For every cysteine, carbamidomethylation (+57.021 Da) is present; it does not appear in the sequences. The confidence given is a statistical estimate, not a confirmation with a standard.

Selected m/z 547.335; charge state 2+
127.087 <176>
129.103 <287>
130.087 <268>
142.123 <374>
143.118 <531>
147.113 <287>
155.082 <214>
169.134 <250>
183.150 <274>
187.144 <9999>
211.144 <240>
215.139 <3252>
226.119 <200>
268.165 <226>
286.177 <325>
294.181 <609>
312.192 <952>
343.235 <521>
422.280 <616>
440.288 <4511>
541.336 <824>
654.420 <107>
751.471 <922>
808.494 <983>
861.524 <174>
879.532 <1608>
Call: TLAGPLTPPVK 0.99
Modified residues: none
Protein: Negative elongation factor A (NELFA, Q9H3P2)
Fragment matches:
m/z 187.14: a2
m/z 440.29: y4
m/z 215.14: b2
m/z 879.53: y9
m/z 808.49: y8
m/z 312.19: int PLT
m/z 751.47: y7
m/z 541.34: y5
m/z 422.28: y4-H2O
m/z 294.18: int PPV
m/z 343.24: y3
m/z 286.18: b3
m/z 129.10: y1-H2O
m/z 147.11: y1
m/z 183.15: int PL-CO
m/z 130.09: y1-NH3
m/z 211.14: int PL
m/z 268.17: b3-H2O
m/z 155.08: int GP
m/z 226.12: int AGP
m/z 127.09: int GP-CO
m/z 861.52: y9-H2O
m/z 654.42: y6

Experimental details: The specimen is from Homo sapiens. Precursor fragmentation: HCD.